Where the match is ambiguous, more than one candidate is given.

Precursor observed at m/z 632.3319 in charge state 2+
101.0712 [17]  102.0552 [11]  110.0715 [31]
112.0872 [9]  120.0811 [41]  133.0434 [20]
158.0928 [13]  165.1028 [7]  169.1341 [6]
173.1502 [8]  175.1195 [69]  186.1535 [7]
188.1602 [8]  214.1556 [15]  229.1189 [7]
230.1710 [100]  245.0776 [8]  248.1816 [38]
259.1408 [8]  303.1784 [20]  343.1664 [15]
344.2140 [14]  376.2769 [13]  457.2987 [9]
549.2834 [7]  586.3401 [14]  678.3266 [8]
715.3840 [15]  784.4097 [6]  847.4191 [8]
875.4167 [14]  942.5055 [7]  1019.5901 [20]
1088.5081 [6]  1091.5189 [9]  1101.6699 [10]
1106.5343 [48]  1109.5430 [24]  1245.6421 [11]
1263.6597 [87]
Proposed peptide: [TMT6plex]-NLEEC[Carbamidomethyl]ITR
Match confidence: confident, 99%
Molecular formula: C49[13C]4H91N14[15N]O18S; Mass error: +0.1 ppm; Bonds covered: 6 of 7; Protein: LINE-1 retrotransposable element ORF1 protein (L1RE1, Q9UN81); Precursor neutral mass: 1262.649 Da; Residues whose order the peaks leave open: I6-T7
Peak labels:
175.1195,y1
549.2834,y4
678.3266,y5
344.2140,b1
457.2987,b2
586.3401,b3
715.3840,b4
875.4167,b5
158.0928,y1-NH3
259.1408,y2-NH3
847.4191,a5
1263.6597,prec
102.0552,E immonium
112.0872,R-NH3 immonium
133.0434,C(cam) immonium
230.1710,intact tag

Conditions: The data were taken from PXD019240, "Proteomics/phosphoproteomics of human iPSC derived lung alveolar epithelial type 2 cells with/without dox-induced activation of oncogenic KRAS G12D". Taxonomy: Homo sapiens. Sample details: strain: iPSC line with NKX2-1 GFP and SFTPC tdTomato reporters; material: iPSC-derived alveolar epithelial type 2 cells; genotype: doxycycline-inducible KRAS G12D in AAVS1; extract: whole proteome; tmt mix: doxycycline vs vehicle. Peptides were produced with trypsin as the protease. Instrument for these spectra: Q Exactive HF-X. Processing: isotope clusters collapsed and converted to charge 1; other peaks left as measured.